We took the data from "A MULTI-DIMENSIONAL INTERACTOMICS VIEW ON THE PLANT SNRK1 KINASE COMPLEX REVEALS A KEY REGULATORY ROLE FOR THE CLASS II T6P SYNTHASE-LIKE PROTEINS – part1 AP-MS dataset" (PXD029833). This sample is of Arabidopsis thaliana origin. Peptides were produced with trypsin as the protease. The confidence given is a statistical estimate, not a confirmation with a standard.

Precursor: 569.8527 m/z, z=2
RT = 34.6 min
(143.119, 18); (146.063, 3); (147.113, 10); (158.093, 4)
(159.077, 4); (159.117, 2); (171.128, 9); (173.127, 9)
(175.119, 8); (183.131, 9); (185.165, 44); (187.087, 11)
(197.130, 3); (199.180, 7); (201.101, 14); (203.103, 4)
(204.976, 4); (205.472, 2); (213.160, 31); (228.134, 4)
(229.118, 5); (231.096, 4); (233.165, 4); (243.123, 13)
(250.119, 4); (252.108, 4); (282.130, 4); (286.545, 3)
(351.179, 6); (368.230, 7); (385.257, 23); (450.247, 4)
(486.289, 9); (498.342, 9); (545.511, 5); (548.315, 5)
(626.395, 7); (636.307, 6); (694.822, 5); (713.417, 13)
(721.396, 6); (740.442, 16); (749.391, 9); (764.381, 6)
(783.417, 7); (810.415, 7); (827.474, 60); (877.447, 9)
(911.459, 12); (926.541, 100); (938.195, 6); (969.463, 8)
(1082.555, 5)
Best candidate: IVVSNQLPLR [confident]
Modified residues: none; Formula: C51H91N15O14; Monoisotopic mass: 1137.6870 Da; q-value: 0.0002; Measured neutral mass: 1137.691 Da
Assignments: y1 175.119, y3 385.257, y4 498.342, y5 626.395, y6 740.442, y7 827.474, y8 926.541, b2 213.160, y1-NH3 158.093, y3-NH3 368.230, a2 185.165